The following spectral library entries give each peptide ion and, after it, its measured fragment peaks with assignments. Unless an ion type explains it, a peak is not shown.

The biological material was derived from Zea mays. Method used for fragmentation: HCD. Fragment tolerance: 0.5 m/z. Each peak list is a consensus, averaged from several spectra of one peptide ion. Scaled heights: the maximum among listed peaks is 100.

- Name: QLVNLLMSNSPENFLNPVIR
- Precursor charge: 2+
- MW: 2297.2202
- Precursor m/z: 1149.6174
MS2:
551.4,100.0 b5-17
484.4,98.4 y4
1198.8,96.8 y10
1486.9,95.2 y13
1617.9,83.2 y14
1487.8,67.4 y13 isotope
1618.9,60.5 y14 isotope
1199.7,54.8 y10 isotope
214.2,49.2 a2
341.3,47.5 b3
1399.9,47.0 y12
598.5,45.6 y5
1285.8,43.1 y11
1732.0,37.4 y15 isotope
438.3,36.9 b4-17
242.2,35.3 b2
1286.8,34.8 y11 isotope
664.5,33.8 b6-17
1731.0,33.8 y15
552.4,31.8 b5-17 isotope
175.2,31.3 y1
1400.9,28.5 y12 isotope
550.4,23.0 b5-18
324.3,22.4 b3-17
1140.9,22.3 precursor-18^2
972.6,21.8 y8
485.4,19.9 y4 isotope
568.4,19.8 b5
437.4,18.5 b4-18
455.3,18.1 b4
1600.9,16.8 y14-17
711.6,16.7 y6
599.4,16.7 y5 isotope
795.6,15.6 b7-17
1181.8,14.8 y10-17
1382.8,14.6 y12-17
858.6,14.5 y7
681.4,14.2 b6
288.3,14.1 y2
323.3,13.8 b3-18
540.4,12.1 a5
END
Match probability: 0.99

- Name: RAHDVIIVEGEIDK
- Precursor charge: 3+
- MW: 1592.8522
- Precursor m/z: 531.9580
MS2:
579.4,100.0 b5
692.5,94.3 b6
480.3,89.6 b4
789.5,69.7 y7
240.7,58.4 b4^2
690.5,53.3 y6
902.6,44.5 y8
561.4,43.4 y5
262.2,29.1 y2
693.5,27.9 b6 isotope
580.4,27.1 b5 isotope
805.5,25.6 b7
790.5,21.6 y7 isotope
375.3,19.6 y3
787.6,19.4 b7-18
903.6,19.3 y8 isotope
672.4,18.3 y6-18
691.4,18.0 y6 isotope
365.2,15.8 b3
806.6,12.5 b7 isotope
1015.7,11.0 y9
504.4,10.7 y4
376.3,6.6 y3 isotope
544.4,6.2 y5-17
551.5,5.9 a5
END
Match probability: 0.99

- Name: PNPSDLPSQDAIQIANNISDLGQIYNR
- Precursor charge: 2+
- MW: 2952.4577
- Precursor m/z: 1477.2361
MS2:
1065.5,100.0 y9
863.5,77.5 y7
750.4,72.9 y6
212.1,68.1 b2
624.3,68.0 b6
511.2,65.9 b5
452.1,56.2 y3
1165.8,54.8 y21^2
175.2,38.8 y1
864.5,38.3 y7 isotope
565.2,36.0 y4
1371.8,35.2 y25^2
1468.4,34.9 precursor-18^2
1406.8,33.2 y12
289.1,28.3 y2
1292.7,28.0 y11
1718.7,27.6 y15
1066.4,27.6 y9 isotope
396.1,25.8 b4
1051.4,25.2 b10
272.2,23.2 y2-17
1363.5,22.7 b13
END
Match probability: 0.99